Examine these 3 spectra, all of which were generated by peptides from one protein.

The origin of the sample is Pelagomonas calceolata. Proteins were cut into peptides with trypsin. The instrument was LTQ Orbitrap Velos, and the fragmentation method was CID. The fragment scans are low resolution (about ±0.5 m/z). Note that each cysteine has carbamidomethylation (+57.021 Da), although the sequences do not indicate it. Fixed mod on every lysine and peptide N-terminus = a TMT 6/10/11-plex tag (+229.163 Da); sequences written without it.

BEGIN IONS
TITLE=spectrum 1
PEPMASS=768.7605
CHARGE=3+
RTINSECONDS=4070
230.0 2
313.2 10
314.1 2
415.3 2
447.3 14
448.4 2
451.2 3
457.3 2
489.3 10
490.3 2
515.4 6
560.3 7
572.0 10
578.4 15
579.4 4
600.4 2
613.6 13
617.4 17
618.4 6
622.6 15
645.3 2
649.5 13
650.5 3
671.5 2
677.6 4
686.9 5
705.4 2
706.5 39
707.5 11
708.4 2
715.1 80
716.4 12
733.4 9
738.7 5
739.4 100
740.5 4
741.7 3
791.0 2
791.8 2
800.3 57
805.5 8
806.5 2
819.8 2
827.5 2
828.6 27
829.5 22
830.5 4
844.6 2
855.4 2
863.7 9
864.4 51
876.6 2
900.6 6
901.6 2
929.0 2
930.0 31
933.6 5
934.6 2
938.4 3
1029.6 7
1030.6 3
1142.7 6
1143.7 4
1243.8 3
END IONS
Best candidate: TNEAAIAELTQGAVGAMKA
Assignment confidence: secure
Identified fragments:
447.3,y2
448.4,y2 iso1
560.3,y3-H2O
572.0,b9^2
578.4,y3
579.4,y3 iso1
613.6,b10-H2O^2
617.4,a4
622.6,b10^2
649.5,y4
650.5,y4 iso1
677.6,b11-H2O^2
706.5,y5
707.5,y5 iso1
715.1,b12^2
738.7,y13^2
800.3,b14^2
805.5,y6
806.5,y6 iso1
828.6,b15^2
864.4,b16^2
876.6,y7
900.6,b7
901.6,b7 iso1
930.0,b17^2
933.6,y8
934.6,y8 iso1
1029.6,b8
1030.6,b8 iso1
1142.7,b9
1143.7,b9 iso1
1243.8,b10

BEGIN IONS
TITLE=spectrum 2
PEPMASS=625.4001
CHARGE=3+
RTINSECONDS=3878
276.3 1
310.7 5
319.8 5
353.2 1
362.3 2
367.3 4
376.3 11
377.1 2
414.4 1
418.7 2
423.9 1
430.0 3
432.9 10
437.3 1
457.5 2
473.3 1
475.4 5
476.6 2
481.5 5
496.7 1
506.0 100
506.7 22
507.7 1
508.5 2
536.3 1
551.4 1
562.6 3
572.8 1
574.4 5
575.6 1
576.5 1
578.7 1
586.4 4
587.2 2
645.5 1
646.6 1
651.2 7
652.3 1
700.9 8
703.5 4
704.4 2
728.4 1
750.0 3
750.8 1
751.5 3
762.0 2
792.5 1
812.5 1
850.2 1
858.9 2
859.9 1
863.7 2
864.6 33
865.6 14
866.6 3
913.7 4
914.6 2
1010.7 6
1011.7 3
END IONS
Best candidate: ALHSLLPPIEVVK
Assignment confidence: secure
Identified fragments:
319.8,b4^2
376.3,y1 or b5^2
432.9,b6^2
475.4,y2
481.5,b7^2
506.0,y7^2
562.6,y8^2
574.4,y3
575.6,y3 iso1
586.4,b9^2
651.2,b10^2
703.5,y4
704.4,y4 iso1
750.0,b12^2
751.5,b5
864.6,b6
865.6,b6 iso1
913.7,y6
914.6,y6 iso1
1010.7,y7
1011.7,y7 iso1

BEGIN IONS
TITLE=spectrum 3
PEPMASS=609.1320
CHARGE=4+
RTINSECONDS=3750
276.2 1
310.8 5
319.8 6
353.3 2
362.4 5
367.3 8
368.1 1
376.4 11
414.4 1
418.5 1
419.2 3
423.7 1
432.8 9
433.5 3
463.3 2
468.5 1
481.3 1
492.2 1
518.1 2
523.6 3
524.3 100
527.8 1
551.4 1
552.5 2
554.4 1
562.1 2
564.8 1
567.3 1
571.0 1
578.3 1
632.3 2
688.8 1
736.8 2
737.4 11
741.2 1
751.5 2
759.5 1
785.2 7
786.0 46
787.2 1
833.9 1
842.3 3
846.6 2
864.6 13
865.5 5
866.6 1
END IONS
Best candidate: ALHSLLPPIEVVKDSK
Assignment confidence: secure
Identified fragments:
319.8,b4^2
376.4,y1
432.8,b6^2
524.3,y10^3
737.4,y9^2
751.5,b5
842.3,y11^2
864.6,b6
865.5,b6 iso1

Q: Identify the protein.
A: Mg-protoporphyrin IX chelatase (PECAL_2P21940, A0A8J2X0B4).

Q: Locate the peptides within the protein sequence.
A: ALHSLLPPIEVVK (108-120), ALHSLLPPIEVVKDSK (108-123), TNEAAIAELTQGAVGAMKA (749-767).

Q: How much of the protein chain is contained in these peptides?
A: 35 of 767 residues; coverage 5%.